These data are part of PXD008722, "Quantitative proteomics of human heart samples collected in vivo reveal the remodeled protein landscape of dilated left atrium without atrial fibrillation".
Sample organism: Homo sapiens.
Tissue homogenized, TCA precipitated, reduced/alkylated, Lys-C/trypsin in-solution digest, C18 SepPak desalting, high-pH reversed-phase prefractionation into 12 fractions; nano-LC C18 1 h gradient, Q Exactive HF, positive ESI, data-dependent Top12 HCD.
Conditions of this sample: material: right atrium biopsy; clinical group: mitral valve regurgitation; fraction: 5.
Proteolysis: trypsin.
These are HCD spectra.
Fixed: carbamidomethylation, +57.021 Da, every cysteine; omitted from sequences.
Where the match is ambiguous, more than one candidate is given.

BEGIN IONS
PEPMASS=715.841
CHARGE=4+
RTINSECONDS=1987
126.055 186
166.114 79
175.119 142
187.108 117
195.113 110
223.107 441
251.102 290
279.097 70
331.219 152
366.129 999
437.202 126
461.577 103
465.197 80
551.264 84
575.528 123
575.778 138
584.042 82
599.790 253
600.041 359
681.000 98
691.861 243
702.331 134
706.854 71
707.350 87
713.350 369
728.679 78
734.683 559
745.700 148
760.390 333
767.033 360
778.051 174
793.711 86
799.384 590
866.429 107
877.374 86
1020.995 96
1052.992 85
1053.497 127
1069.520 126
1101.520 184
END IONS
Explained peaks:
166.114 → y2++
175.119 → y1
195.113 → PP internal
223.107 → a2
251.102 → b2
279.097 → YD internal
331.219 → y2
366.129 → b3
437.202 → a4
461.577 → y11+++
465.197 → b4
691.861 → y11++
702.331 → y17+++
734.683 → y18+++
760.390 → y12++
767.033 → y19+++
799.384 → y20+++
866.429 → y14++
1020.995 → y17-CH4SO++
1052.992 → y17++
1053.497 → y17++ isotope
1069.520 → y18-CH4SO++
1101.520 → y18++
Peptide call: SYDVPPPPM[+15.9949]EPDHPFYSNISKDRR, fairly high
Mods: oxidation on M9; Explained intensity: 69%; Cleavages seen: 11 of 23; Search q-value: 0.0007; Neutral mass: 2859.335 Da